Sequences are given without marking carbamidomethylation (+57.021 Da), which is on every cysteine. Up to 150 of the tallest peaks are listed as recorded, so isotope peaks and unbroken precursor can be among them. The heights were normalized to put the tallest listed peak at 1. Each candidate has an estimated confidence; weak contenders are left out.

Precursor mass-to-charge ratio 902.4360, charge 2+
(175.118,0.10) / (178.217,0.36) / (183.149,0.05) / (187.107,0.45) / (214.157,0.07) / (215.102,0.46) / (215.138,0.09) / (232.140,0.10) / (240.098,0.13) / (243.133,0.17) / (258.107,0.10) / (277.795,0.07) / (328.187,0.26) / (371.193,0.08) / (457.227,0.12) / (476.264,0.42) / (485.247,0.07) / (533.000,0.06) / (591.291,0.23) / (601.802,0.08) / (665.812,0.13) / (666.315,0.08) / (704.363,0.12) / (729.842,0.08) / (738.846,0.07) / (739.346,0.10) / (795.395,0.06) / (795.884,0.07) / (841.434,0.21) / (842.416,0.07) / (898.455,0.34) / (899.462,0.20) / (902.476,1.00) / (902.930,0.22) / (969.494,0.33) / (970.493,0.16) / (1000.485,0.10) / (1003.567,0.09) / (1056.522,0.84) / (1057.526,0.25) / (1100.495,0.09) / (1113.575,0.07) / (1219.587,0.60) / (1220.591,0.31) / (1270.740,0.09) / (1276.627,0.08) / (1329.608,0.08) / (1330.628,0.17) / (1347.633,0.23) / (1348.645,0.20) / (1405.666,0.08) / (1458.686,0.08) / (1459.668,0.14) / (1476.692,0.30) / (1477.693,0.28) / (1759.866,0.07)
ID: DVIEQYSAGHLDMLGR
ID confidence: 99%
Calculated monoisotopic mass: 1802.8621 Da
Matched intensity: 74%
Cleavages seen: 14 of 15
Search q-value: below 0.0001
Assignments: y10 1056.522 | y11 1219.587 | b2 215.102 | a2 187.107 | y4 476.264 | y8 898.455 | y9 969.494 | y11 13C 1220.591 | y13 1476.692 | y13 13C 1477.693 | b3 328.187 | y10 13C 1057.526 | y5 591.291 | y12 1347.633 | y7 841.434 | y12 13C 1348.645 | y8 13C 899.462 | y12-17 1330.628 | int. IE 243.133 | y9 13C 970.493 | b13 1459.668 | y12-17^2+ 665.812 | int. EQ-18 240.098 | b4 457.227 | y1 175.118 | int. EQ 258.107 | y13^2+ 13C 739.346 | y2 232.140 | int. IE-28 215.138 | b10 1100.495 | int. IEQ 371.193 | y13-18^2+ 729.842 | y12-17^2+ 13C 666.315 | y13-18 1458.686 | y9^2+ 485.247 | y13^2+ 738.846 | y14^2+ 795.395

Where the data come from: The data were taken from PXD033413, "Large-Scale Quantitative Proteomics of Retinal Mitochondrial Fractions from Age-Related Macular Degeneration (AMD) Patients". Organism: Homo sapiens. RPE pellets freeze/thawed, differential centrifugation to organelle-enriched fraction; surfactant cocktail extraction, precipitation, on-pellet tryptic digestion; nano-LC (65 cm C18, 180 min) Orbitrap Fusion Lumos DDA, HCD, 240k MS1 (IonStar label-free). Experimental condition: material: retinal pigment epithelium, organelle-enriched fraction; clinical group: early AMD (Minnesota Grading System stage 2). Protease: trypsin. The instrument was Orbitrap Fusion Lumos.